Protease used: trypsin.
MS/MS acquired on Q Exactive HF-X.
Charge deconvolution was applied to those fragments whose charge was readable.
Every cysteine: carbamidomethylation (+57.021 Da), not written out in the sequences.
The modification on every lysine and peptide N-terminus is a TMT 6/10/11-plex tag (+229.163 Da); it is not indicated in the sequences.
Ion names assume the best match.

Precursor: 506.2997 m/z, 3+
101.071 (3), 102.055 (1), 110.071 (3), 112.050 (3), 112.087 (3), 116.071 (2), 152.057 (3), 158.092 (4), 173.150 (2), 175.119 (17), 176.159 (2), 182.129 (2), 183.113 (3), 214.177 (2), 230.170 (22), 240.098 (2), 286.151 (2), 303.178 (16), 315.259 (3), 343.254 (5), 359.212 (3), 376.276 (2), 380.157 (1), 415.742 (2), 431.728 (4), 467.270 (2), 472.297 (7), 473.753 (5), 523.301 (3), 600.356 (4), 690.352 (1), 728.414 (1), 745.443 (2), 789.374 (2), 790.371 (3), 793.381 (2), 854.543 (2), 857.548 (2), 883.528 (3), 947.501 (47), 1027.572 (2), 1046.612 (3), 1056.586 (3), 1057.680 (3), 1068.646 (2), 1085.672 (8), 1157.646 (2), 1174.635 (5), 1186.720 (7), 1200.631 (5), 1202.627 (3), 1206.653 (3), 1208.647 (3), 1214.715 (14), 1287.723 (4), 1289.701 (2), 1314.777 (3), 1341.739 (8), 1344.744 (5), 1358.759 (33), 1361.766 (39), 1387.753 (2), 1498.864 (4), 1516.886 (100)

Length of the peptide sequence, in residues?
8 residues in total.

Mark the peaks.
101.071 immonium Q, 102.055 immonium E, 112.087 immonium R-NH3, 158.092 y1-NH3, 175.119 y1, 230.170 whole tag, 286.151 y2-NH3, 303.178 y2, 315.259 a1, 343.254 b1, 472.297 b2, 523.301 y6++, 600.356 b3, 728.414 b4, 1057.680 a5, 1068.646 b5-NH3, 1085.672 b5, 1174.635 y7, 1186.720 a6, 1214.715 b6, 1516.886 prec

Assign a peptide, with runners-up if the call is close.
IEQQKEQR
Reliability: firm, 99%
Alternatives: n/a